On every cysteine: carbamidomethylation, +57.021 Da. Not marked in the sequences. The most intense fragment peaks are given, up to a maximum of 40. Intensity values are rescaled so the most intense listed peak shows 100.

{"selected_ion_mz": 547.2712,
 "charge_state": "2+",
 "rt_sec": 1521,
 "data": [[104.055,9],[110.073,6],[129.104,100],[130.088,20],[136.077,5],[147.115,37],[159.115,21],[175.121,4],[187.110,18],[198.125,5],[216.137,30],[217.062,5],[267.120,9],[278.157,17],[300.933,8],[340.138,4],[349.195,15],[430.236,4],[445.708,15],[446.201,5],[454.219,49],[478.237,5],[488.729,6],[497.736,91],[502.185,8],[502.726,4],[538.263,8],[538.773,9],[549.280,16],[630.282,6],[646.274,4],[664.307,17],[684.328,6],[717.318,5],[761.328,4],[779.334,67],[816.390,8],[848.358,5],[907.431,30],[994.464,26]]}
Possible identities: {"VSKDDAEAMK": "almost certain, 99%"}
Chemical formula: C44H76N12O18S; Matched intensity: 87%; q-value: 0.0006; Taxon: Carnobacterium divergens; Specificity: one end was not made by the enzyme; Order not fixed by the main ion series: none
Assigned peaks:
ion	m/z
imm. M	104.055
y1-H2O	129.104
y1-NH3	130.088
y1	147.115
a2	159.115
b2	187.110
int(SK-H2O)	198.125
int(SK)	216.137
y2	278.157
y3	349.195
b4	430.236
y8-NH3^2	445.708
y8^2	454.219
y4	478.237
y9-H2O^2	488.729
y9^2	497.736
prec-H2O^2	538.263
y5	549.280
y6	664.307
y7-H2O	761.328
y7	779.334
b8	816.390
y8	907.431
y9	994.464

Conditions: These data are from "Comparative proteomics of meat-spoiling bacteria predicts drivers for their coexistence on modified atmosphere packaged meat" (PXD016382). Protease: trypsin. Mass spectrometer: Q Exactive HF-X. Fragmentation method: HCD.